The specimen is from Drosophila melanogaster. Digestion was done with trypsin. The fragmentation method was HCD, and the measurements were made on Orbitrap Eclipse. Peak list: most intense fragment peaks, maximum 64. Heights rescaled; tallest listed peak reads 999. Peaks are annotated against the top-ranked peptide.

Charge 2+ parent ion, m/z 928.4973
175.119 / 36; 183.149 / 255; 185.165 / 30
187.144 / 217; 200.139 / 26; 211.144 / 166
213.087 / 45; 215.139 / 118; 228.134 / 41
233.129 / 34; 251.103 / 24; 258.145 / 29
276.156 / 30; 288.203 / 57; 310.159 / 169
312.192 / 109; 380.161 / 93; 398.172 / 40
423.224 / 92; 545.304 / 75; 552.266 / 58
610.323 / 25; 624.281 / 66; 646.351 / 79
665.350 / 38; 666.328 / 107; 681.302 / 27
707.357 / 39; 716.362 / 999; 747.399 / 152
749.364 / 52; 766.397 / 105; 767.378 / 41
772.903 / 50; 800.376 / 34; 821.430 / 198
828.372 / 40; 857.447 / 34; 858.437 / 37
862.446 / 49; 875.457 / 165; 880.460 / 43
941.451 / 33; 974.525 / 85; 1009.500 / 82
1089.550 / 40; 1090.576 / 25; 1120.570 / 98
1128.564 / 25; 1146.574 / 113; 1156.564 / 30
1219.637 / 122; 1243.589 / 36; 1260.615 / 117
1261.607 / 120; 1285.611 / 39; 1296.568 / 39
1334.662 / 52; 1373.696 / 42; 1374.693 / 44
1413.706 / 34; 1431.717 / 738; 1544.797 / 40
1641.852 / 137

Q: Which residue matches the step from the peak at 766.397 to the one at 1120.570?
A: The interval measures 354.173 and matches lysine (K) with biotinylation, residue mass 354.173.

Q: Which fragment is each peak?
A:
mz,ion
183.149,internal LP-CO
187.144,a2
211.144,internal LP
213.087,internal PD
215.139,b2
258.145,y2-H2O
276.156,y2
312.192,b3
423.224,y3
552.266,y4
610.323,y8++
665.350,y5
666.328,internal PDVK(bio)
707.357,y10-H2O++
716.362,y10++
749.364,y6-NH3
766.397,y6
767.378,internal PDVK(bio)T
772.903,y11++
821.430,y12++
880.460,internal PDVK(bio)TI
1120.570,y7
1219.637,y8
1334.662,y9
1413.706,y10-H2O
1431.717,y10
1544.797,y11
1641.852,y12

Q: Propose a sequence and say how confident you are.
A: TLPLPDVK(bio)TIEFEK
Chance of being right: 90%
Other contenders: n/a

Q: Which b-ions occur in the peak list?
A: b2 and b3.

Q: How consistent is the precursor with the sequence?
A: Calculated m/z: 928.4973; error: 0.0 ppm.

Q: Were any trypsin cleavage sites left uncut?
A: The peptide contains none.

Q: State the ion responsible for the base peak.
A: For m/z 716.362, the assignment is y10++: the last 10 residues (PDVKTIEFEK), charge 2+.